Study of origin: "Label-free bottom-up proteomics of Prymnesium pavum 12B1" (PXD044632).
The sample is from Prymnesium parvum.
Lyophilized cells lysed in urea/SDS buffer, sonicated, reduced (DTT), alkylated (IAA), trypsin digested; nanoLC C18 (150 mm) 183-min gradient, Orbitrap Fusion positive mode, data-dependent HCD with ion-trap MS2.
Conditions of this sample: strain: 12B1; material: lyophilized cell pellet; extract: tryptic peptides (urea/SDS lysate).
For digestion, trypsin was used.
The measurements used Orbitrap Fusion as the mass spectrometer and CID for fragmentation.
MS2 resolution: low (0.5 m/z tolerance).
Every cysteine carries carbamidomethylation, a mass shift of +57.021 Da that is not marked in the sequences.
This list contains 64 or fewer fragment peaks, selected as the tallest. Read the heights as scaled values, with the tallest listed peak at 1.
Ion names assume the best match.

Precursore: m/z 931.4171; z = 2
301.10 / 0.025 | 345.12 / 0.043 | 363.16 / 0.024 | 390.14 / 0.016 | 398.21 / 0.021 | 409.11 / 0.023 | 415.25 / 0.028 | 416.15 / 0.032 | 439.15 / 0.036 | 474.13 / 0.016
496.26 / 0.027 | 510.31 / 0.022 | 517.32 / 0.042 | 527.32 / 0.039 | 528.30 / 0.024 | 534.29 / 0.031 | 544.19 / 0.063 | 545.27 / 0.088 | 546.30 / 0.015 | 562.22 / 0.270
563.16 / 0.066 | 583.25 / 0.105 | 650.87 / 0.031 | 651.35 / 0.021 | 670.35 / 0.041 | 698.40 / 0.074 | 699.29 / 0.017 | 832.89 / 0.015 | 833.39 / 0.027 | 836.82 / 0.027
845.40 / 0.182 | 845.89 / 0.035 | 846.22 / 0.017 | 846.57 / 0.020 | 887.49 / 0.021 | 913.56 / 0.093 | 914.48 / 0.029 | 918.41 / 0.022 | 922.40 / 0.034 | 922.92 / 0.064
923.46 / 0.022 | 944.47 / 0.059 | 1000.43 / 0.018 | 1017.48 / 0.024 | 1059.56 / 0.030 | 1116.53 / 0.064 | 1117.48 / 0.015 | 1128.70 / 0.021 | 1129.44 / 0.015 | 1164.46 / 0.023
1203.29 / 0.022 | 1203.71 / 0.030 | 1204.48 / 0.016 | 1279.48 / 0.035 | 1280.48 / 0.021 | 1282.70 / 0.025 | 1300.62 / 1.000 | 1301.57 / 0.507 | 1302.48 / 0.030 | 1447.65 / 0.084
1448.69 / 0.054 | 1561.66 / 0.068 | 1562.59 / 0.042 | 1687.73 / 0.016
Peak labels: y3 +YAR = 409.11; y4 +S = 496.26; y5 +S = 583.25; y6 +D = 698.40; y7 +F = 845.40; y8 +V = 944.47; y9 +D = 1059.56; y10 +G = 1116.53; y12 +PS = 1300.62; y12++ = 650.87; y13 +F = 1447.65; y14 +N = 1561.66; b3 +TAQ = 301.10; b4 +N = 415.25; b5 +F = 562.22; b9 = 918.41; b10 +V = 1017.48; b11 +F = 1164.46; b12 +D = 1279.48; b16 = 1687.73; y12-H2O = 1282.70; b4-NH3 = 398.21; b5-H2O = 544.19; b5-NH3 = 545.27; b10-NH3 = 1000.43; a5 = 534.29; prec-H2O++ = 922.40; b5-NH3 iso1 = 546.30; b5 iso1 = 563.16; y6 iso1 = 699.29; y10 iso1 = 1117.48; b12 iso1 = 1280.48; y12 iso1 = 1301.57; y13 iso1 = 1448.69; y14 iso1 = 1562.59
Peptide: TAQNFPSGDVFDSSYAR
Estimated confidence: 99%
Lower-ranked matches: none found
Mods: none | Calculated monoisotopic mass: 1860.8279 Da | Bonds covered: 12 of 16 | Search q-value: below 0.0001 | Neutral mass: 1860.820 Da